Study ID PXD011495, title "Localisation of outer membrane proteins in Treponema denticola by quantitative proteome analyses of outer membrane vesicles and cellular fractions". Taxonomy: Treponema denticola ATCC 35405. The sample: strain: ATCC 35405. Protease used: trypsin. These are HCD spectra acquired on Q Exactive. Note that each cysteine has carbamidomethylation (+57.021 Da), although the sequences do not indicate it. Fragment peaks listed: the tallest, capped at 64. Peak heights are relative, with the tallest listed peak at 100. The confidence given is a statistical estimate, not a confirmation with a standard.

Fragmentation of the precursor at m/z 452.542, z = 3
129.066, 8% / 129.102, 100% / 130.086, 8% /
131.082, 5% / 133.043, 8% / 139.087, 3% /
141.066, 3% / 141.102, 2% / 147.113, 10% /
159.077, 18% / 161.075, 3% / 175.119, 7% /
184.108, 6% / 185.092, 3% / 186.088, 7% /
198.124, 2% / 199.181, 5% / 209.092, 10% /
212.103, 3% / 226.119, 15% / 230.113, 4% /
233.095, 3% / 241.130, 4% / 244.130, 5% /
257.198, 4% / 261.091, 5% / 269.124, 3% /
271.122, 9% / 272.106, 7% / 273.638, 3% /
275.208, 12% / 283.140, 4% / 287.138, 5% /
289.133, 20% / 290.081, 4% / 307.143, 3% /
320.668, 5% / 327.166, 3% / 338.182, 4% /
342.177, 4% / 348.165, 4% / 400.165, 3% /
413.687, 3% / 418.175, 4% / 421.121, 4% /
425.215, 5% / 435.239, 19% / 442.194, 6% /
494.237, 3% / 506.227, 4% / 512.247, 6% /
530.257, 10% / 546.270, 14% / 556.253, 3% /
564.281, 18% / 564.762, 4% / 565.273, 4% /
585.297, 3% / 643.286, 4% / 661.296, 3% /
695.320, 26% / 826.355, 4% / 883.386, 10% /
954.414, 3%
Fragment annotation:
147.11 → y1
275.21 → y2
435.24 → y3
564.28 → y4
695.32 → y5
348.17 → y5++
826.36 → y6
413.69 → y6++
883.39 → y7
442.19 → y7++
954.41 → y8
506.23 → y9++
244.13 → b2
530.26 → b6
661.30 → b7
129.10 → y1-H2O
130.09 → y1-NH3
257.20 → y2-H2O
546.27 → y4-H2O
273.64 → y4-H2O++
226.12 → b2-H2O
327.17 → b3-H2O
512.25 → b6-H2O
643.29 → b7-H2O
186.09 → int(GAG)
212.10 → int(TGA-H2O)
230.11 → int(TGA)
287.14 → int(TGAG)
400.17 → int(ECK-H2O)
418.18 → int(ECK)
421.12 → int(MEC)
133.04 → Imm-C(cam)
Interpretation: DKTGAGMMECKK (almost certain, 99%)
Modifications: only the fixed ones
Formula: C53H94N16O19S3
Monoisotopic mass: 1354.6043 Da
Share of listed intensity explained: 66%
Bonds covered: 10 of 11
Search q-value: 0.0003
Taxon: Treponema denticola
Measured neutral mass: 1354.604 Da
Order taken from the database: D1-K2